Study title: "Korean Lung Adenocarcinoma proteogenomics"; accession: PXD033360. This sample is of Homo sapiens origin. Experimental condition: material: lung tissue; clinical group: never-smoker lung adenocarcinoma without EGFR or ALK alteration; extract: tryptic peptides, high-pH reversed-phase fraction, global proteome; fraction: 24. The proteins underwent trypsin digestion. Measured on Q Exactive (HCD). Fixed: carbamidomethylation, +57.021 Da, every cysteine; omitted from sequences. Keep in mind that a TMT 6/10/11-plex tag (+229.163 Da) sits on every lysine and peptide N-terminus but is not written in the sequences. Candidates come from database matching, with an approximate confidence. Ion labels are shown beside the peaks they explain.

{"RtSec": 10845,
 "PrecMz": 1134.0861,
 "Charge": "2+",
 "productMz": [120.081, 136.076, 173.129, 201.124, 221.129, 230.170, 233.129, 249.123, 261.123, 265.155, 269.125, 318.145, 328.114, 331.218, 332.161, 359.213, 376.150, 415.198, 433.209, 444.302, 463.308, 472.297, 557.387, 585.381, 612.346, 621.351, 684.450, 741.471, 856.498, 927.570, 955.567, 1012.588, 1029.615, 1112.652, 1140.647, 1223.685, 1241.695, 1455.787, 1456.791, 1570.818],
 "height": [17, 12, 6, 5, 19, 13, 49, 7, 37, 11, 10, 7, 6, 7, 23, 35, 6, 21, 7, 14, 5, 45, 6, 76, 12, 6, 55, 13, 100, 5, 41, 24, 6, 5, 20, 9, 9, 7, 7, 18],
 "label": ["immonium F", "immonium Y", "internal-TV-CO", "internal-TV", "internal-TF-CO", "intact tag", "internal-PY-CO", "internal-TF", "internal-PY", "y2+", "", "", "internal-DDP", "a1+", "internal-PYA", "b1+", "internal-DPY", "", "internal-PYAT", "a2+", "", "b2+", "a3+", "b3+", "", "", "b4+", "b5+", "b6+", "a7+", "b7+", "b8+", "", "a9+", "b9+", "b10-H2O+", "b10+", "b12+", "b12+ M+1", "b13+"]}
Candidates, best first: {"EILVGDVGQTVDDPYATFV": "99%"}
Mods: only the fixed ones | Chemical formula: C100[13C]4H160N21[15N]O34 | Theoretical neutral mass: 2266.1572 Da | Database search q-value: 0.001 | Protein match: Cofilin-1 (CFL1, P23528) | Position in protein: 54-72 | Organism: Homo sapiens | Neutral mass: 2266.158 Da | Cleavage: one end was not made by the enzyme